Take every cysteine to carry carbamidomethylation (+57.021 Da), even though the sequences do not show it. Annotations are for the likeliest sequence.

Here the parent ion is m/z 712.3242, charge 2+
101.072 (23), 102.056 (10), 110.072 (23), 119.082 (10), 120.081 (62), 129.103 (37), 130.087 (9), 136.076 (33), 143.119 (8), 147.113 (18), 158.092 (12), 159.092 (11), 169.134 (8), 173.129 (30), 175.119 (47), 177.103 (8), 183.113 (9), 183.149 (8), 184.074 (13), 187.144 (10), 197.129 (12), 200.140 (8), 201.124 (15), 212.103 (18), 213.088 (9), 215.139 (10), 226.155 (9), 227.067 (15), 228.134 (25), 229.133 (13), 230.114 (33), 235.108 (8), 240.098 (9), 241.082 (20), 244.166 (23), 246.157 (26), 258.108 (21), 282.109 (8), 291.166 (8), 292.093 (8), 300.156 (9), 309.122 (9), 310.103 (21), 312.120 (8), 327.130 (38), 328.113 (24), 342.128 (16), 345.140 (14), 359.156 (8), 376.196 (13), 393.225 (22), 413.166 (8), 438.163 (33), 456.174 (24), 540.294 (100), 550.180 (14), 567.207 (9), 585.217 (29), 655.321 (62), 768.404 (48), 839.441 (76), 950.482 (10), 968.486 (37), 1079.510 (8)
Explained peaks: 101.072 -> Imm-Q, 102.056 -> Imm-E, 120.081 -> Imm-F, 158.092 -> y1-NH3, 175.119 -> y1, 212.103 -> internal TQ-H2O, 227.067 -> b2, 229.133 -> y2-NH3, 230.114 -> internal TQ, 240.098 -> internal QE-H2O, 246.157 -> y2, 258.108 -> internal QE, 300.156 -> internal ALD, 310.103 -> b3-H2O, 327.130 -> internal DTQ-H2O, 328.113 -> b3, 345.140 -> internal DTQ, 359.156 -> internal TQE, 376.196 -> y3-NH3, 393.225 -> y3, 438.163 -> b4-H2O, 456.174 -> b4, 540.294 -> y4, 567.207 -> b5-H2O, 585.217 -> b5, 655.321 -> y5, 768.404 -> y6, 839.441 -> y7, 950.482 -> y8-H2O, 968.486 -> y8, 1079.510 -> y9-NH3
Proposed sequence: [Gln->pyro-Glu]-QDTQEALDFFAR
Certainty: near certain, 99%
Modified residues: cyclisation to pyroglutamate on the N-terminus
Formula: C63H90N16O22
Monoisotopic mass: 1422.6416 Da
Mass error: -5.4 ppm
Share of listed intensity explained: 66%
Cleavages seen: 10 of 11
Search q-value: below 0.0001
Protein match: Alcohol dehydrogenase 1 (adh-1, Q9P6C8)
Protein positions: 305-316
Organism: Neurospora crassa
Residues the ladder does not order: Q1-D2

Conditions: The sample was obtained from Neurospora crassa. The sample: strain: FGSC 2489; genotype: wild type; medium: Vogel's salts, pre-grown on 2% sucrose; treatment: D-galacturonic acid + L-rhamnose; dose: 1 mM each; time: 2 minute. The digesting enzyme was trypsin. Mass spectrometer: Q Exactive.